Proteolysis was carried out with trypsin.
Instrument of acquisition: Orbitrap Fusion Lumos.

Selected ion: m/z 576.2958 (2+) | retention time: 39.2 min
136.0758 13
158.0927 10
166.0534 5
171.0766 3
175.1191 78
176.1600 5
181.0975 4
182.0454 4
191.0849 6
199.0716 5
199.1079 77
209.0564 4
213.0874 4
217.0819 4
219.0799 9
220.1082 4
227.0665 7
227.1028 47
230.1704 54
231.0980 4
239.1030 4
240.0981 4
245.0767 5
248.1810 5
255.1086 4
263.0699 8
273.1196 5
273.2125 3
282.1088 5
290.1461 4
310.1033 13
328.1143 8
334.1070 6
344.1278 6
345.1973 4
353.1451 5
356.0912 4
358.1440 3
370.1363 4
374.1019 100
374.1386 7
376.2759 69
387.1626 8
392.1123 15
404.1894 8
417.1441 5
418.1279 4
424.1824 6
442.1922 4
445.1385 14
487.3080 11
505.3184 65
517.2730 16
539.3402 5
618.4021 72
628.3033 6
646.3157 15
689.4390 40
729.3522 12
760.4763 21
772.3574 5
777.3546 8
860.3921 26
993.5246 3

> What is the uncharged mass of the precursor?
(m/z − 1.00728) × 2 = 1150.577 Da.

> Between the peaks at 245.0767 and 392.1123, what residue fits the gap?
The gap comes to 147.0356. The residue that fits is methionine (M) with oxidation, residue mass 147.0354.

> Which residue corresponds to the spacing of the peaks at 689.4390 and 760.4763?
The difference is 71.0373, which corresponds to alanine (A), residue mass 71.0371.

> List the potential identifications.
1. EDM[+15.9949]AALEK[+229.1629] (0.99)

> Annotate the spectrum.
374.1019,b3-H2O
618.4021,y3
376.2759,y1
505.3184,y2
230.1704,cleaved tag
689.4390,y4
760.4763,y5
392.1123,b3
445.1385,b4-H2O
487.3080,y2-H2O
219.0799,M[+15.9949]A internal
263.0699,DM[+15.9949] internal
328.1143,b3-CH4SO
227.0665,b2-H2O
191.0849,M[+15.9949]A-CO internal
334.1070,DM[+15.9949]A internal
245.0767,b2
217.0819,a2

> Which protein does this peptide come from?
Tubulin alpha-1A chain (Tuba1a, P68369), residues 423 to 430 (not unique: other genes encoding it, 4).

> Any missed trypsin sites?
None were missed.